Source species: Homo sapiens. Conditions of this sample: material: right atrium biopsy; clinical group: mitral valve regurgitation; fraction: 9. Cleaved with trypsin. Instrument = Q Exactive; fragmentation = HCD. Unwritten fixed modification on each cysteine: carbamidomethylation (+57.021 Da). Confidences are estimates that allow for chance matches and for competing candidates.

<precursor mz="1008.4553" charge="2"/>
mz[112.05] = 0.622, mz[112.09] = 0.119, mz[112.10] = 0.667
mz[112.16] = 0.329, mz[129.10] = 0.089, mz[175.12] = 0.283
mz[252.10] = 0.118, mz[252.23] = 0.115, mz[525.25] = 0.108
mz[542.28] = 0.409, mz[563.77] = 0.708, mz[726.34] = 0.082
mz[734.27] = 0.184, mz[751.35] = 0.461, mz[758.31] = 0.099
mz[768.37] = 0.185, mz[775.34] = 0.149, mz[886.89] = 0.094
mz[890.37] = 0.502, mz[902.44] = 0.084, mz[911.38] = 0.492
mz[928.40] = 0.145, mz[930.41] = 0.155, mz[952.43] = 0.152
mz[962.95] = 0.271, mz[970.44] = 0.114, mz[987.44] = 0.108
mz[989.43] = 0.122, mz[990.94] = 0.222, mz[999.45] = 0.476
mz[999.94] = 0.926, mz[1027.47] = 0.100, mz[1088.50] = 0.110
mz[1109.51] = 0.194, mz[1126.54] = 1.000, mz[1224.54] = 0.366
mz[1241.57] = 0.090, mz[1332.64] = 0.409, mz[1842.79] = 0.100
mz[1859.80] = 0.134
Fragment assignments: y_1 175.12; y_5 542.28; y_7 768.37; y_8 928.40; y_9 1027.47; y_10 1126.54; y_10++ 563.77; y_11 1241.57; y_16++ 886.89; y_17 1859.80; y_17++ 930.41; b_8 775.34; b_9 890.37; b_10 989.43; b_11 1088.50; y_5-NH3 525.25; y_7-NH3 751.35; y_8-NH3 911.38; y_10-NH3 1109.51; y_11-NH3 1224.54; y_13-NH3++ 726.34; y_17-NH3 1842.79; b_8-NH3 758.31; a_2 129.10; p-H2O++ 999.45; p-NH3++ 999.94; Imm-R-NH3 112.09
Proposed peptide: GVSGSCNIDVVCPEGD(-h2o)GRR
Conf.: high, 85%
Mods: dehydration on D16; Formula: C79H130N28O30S2; Calculated mass: 2014.8949 Da; Matched intensity: 69%; Bond coverage: 9 of 18; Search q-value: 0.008; Taxon: Achromobacter lyticus; Neutral mass: 2014.896 Da; Order not shown by the fragments: G1-V2, G4-I8, P13-E14, G15-R18